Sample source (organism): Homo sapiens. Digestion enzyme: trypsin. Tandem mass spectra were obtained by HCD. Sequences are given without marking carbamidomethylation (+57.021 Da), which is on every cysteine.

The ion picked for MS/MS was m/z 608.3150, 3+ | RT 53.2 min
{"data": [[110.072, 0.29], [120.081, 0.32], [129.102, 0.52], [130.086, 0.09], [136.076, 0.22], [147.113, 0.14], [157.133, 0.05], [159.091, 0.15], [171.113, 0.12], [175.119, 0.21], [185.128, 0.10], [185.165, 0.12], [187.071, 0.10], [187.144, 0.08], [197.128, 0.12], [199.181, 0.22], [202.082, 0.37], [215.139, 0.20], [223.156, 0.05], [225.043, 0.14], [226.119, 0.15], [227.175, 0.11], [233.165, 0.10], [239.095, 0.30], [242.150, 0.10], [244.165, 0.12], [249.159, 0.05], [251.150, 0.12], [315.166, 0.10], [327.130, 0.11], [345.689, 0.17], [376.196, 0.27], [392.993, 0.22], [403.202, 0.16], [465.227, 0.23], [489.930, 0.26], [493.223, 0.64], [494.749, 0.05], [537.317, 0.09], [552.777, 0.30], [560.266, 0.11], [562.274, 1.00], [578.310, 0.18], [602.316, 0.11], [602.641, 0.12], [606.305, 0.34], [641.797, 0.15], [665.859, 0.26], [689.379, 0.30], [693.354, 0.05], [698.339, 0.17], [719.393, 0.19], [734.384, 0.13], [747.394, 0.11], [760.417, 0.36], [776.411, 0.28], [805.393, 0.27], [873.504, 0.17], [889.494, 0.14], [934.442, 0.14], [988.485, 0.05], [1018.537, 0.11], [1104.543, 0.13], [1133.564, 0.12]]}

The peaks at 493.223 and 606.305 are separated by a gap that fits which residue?
Gap 113.082: leucine or isoleucine (L/I), residue mass 113.084.

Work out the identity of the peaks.
110.072	immonium H
159.091	immonium W
171.113	internal-IG
175.119	y1
199.181	internal-II-28
202.082	internal-NS
223.156	internal-LH-28
227.175	internal-II
251.150	internal-LH
345.689	y5^2
376.196	y3
403.202	y6^2
465.227	a4
489.930	y12^3
493.223	b4
552.777	y9^2
562.274	y4
578.310	a5
602.316	precursor-18^3
602.641	precursor-17^3
606.305	b5
665.859	y11^2
719.393	b6
734.384	y12^2
776.411	b7
805.393	y6
889.494	b8
934.442	y7
1018.537	b9
1104.543	y9
1133.564	b10

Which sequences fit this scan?
1) [-17.0265]-QMLHIIGLEDKWNSR (confidence 99%)